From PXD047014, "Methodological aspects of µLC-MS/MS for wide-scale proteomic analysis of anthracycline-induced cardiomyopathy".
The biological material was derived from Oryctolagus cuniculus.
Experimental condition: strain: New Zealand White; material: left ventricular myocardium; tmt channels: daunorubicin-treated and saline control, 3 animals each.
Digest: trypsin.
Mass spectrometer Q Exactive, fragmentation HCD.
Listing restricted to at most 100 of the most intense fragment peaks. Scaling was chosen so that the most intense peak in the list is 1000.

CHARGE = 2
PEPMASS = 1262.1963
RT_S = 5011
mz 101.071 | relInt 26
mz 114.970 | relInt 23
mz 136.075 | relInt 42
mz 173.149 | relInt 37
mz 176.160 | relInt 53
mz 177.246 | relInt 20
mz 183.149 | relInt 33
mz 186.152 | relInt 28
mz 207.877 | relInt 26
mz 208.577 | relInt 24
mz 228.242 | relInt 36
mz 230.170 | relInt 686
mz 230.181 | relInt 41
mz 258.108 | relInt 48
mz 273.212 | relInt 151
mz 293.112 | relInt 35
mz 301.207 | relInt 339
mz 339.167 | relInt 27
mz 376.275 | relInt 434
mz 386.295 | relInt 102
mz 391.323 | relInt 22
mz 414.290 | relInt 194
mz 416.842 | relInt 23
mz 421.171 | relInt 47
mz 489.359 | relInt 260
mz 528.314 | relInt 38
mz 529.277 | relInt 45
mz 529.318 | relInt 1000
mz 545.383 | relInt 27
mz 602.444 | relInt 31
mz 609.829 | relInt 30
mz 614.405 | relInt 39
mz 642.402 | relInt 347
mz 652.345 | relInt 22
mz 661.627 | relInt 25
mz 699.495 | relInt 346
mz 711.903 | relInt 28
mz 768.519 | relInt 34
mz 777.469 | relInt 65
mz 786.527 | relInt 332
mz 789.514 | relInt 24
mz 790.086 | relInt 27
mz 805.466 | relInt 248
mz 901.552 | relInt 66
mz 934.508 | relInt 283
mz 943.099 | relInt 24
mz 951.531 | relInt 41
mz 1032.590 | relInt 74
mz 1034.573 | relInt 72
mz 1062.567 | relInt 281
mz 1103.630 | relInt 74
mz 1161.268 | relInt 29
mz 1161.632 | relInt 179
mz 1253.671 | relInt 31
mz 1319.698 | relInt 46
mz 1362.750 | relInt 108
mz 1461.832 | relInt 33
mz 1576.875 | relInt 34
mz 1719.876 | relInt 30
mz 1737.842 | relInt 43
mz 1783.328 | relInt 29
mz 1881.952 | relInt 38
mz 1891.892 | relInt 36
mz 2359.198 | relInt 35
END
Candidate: [TMT6plex]-AIDIYEQVGTTAMDSPLLK[TMT6plex]
ID confidence: 99%
Mods: a TMT 6/10/11-plex tag on the N-terminus and a TMT 6/10/11-plex tag on K19
Molecular formula: C107[13C]8H189N23[15N]2O35S
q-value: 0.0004
Taxon: Oryctolagus cuniculus
Assignments:
101.07  imm(Q)
136.08  imm(Y)
230.17  tag ion
258.11  internal EQ
273.21  a_1
293.11  internal YE
301.21  b_1
376.28  y_1
386.30  a_2
414.29  b_2
421.17  internal YEQ
489.36  y_2
529.32  b_3
602.44  y_3
614.41  a_4
642.40  b_4
699.50  y_4
768.52  y_5-H2O
777.47  a_5
786.53  y_5
805.47  b_5
901.55  y_6
934.51  b_6
1032.59  y_7
1034.57  a_7
1062.57  b_7
1103.63  y_8
1161.63  b_8
1253.67  p-NH3(2+)
1319.70  b_10
1362.75  y_11
1737.84  b_14